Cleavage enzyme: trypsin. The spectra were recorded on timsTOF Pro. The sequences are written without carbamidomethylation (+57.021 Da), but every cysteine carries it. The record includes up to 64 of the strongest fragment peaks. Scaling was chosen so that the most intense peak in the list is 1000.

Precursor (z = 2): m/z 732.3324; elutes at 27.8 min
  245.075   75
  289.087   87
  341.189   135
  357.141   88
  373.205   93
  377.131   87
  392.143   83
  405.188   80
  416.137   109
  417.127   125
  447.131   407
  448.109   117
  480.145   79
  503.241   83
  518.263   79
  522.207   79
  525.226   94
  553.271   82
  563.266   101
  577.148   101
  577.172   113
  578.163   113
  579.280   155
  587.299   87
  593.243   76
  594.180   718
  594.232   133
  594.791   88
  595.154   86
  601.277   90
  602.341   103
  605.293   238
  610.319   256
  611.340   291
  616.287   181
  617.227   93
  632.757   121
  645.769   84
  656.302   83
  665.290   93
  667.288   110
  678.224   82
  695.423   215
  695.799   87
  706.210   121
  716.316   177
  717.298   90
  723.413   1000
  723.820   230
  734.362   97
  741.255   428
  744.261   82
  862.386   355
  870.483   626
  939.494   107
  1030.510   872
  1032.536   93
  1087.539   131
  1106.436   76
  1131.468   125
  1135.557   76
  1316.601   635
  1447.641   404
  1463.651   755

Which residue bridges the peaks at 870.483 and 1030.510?
The distance between the peaks is 160.027, which fits the residue mass of cysteine (C) with carbamidomethylation, 160.031.

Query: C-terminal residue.
Glutamate [E].

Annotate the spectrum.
{"y3": 377.13, "y5": 594.18, "y6": 741.26, "b3": 341.19, "b6": 610.32, "b7": 723.41, "b8": 870.48, "b9": 1030.51, "b10": 1087.54, "b12": 1316.60, "y2-H2O": 245.08, "y4-H2O": 416.14, "y4-NH3": 417.13, "y5-NH3": 577.15, "y10-NH3": 1106.44, "a7": 695.42, "precursor-NH3++": 723.82, "precursor": 1463.65, "internal-CGND": 447.13}

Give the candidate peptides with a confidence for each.
SPRPTAIFCGNDE (99%)

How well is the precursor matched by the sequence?
The calculated value is m/z 732.3328, and the resulting error is -0.6 ppm.

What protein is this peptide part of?
LacI-family transcriptional regulator (CCNA_01556, A0A0H3C7Q7), residues 260 to 272.

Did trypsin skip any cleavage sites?
No missed sites.